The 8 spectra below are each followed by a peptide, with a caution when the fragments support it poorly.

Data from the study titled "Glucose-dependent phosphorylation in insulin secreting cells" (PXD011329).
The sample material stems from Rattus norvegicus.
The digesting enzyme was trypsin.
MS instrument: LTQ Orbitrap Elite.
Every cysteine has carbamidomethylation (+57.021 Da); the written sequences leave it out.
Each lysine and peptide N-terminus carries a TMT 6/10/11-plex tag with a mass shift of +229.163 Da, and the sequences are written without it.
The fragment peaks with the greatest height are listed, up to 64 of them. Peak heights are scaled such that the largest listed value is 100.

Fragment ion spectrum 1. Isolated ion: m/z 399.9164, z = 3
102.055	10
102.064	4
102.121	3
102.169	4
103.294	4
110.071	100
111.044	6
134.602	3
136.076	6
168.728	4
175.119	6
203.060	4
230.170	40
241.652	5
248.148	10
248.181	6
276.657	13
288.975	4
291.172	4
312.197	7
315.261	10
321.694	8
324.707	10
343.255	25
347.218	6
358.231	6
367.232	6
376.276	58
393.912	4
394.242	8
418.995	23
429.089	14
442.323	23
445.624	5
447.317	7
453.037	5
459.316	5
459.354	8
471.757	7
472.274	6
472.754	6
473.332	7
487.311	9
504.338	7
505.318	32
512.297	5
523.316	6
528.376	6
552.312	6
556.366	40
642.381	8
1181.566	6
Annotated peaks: no assignments
Peptide call: unidentified
Observed mass: 1196.727 Da

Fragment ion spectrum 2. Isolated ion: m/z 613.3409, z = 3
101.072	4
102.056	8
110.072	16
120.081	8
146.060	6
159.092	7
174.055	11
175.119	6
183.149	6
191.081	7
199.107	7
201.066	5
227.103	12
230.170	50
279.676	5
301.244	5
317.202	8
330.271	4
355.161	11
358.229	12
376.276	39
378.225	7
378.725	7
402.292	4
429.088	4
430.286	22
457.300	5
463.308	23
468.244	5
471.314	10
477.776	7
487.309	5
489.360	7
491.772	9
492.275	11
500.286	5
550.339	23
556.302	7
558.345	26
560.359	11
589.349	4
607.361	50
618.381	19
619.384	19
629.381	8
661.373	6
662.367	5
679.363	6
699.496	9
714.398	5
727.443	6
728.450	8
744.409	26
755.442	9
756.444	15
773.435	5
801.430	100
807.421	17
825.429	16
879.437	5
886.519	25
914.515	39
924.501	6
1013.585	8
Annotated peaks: 101.072 (imm(Q)); 110.072 (imm(H)); 120.081 (imm(F)); 230.170 (intact tag); 376.276 (y1+); 471.314 (b2+); 489.360 (y2+); 558.345 (b3+)
Peptide call: IQSCVHFM(+15.99)TLK
Confidence: speculative, 25%
Other candidates: another sequence or form, fair, 75%
Observed mass: 1837.001 Da

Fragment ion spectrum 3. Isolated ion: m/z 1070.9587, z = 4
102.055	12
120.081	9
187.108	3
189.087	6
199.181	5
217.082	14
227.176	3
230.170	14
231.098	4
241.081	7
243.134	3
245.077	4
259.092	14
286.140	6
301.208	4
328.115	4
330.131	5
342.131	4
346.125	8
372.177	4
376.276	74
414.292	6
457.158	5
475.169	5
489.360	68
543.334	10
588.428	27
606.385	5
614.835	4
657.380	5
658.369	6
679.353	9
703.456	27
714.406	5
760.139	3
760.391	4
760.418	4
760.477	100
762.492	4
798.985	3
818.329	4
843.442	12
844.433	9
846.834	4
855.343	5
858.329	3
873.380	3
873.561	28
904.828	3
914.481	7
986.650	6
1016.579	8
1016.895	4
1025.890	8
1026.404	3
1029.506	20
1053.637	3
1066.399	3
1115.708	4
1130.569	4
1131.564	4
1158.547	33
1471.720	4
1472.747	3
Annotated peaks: no assignments
Peptide call: not identified
Observed mass: 4279.806 Da

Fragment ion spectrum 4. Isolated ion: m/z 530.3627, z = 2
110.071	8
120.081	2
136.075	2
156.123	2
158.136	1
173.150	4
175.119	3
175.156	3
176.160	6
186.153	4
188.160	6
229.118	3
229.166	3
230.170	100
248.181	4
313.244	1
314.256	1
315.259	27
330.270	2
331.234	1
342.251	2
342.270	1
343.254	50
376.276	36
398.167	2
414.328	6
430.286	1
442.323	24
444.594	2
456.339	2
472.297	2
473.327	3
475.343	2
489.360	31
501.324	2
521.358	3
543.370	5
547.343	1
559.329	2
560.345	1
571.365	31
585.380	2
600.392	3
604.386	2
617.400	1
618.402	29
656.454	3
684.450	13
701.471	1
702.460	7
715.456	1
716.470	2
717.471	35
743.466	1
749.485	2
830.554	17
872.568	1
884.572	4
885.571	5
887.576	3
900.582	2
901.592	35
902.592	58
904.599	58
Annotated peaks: no assignments
Peptide call: unidentified
Observed mass: 1058.711 Da

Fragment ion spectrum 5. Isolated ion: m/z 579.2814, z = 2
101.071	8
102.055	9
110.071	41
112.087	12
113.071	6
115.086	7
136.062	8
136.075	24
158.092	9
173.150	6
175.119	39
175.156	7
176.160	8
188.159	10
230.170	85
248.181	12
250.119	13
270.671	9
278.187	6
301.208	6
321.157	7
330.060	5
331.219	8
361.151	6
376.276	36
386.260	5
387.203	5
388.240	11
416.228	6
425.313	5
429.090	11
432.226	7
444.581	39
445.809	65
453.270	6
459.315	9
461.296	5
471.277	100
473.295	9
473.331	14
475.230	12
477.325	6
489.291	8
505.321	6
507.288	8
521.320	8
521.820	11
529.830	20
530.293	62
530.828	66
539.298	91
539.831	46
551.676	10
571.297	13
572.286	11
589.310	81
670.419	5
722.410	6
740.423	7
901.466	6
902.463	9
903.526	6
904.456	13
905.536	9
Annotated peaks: 112.087 (imm(R-NH3)); 136.075 (imm(Y)); 158.092 (y1-NH3+); 175.119 (y1+); 230.170 (intact tag); 321.157 (y2-NH3+); 331.219 (b1+); 388.240 (b2+); 471.277 (b3-H3PO4+); 475.230 (y4-NH3+); 530.293 (prec-H3PO4++); 572.286 (y5-NH3+); 589.310 (y5+); 722.410 (b6-H3PO4+)
Peptide call: TGT(+79.97)PPGYR
Confidence: tentative, 60%
Other candidates: another sequence or form, tentative, 40%
Observed mass: 1156.548 Da

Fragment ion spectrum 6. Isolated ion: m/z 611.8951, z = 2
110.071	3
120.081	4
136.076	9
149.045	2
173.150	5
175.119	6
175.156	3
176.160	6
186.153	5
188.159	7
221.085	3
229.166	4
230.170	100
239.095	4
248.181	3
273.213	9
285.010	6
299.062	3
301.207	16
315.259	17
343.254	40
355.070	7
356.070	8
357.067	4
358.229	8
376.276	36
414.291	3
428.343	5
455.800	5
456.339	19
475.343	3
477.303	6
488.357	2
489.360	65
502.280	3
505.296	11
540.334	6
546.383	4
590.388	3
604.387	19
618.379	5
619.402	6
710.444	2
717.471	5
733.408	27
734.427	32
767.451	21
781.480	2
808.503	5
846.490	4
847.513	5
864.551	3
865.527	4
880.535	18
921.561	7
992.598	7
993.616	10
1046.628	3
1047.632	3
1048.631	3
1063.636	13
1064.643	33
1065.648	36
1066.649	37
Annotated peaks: no assignments
Peptide call: not identified
Observed mass: 1221.776 Da

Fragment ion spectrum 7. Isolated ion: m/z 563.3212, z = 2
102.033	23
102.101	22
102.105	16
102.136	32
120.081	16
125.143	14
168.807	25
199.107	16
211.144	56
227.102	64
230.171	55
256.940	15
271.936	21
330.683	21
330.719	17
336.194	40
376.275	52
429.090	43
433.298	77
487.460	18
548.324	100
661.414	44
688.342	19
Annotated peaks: 230.171 (intact tag); 376.275 (y1+); 433.298 (y2+)
Peptide call: M(+15.99)SSAAGK
Confidence: tentative, 55%
Other candidates: another sequence or form, tentative, 45%
Observed mass: 1124.628 Da

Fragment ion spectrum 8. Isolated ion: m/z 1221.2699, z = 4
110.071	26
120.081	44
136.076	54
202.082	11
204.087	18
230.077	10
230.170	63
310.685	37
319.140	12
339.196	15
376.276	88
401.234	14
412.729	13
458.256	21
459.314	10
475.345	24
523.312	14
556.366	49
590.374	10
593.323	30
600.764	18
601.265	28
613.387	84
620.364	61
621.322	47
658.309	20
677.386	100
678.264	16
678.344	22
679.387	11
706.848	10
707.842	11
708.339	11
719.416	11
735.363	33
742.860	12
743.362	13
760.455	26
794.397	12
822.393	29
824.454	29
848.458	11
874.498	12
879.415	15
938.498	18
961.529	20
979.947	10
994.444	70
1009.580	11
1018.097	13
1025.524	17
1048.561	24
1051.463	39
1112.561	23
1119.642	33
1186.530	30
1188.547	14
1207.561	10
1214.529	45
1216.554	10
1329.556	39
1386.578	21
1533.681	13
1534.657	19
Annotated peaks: no assignments
Peptide call: not identified
Observed mass: 4881.050 Da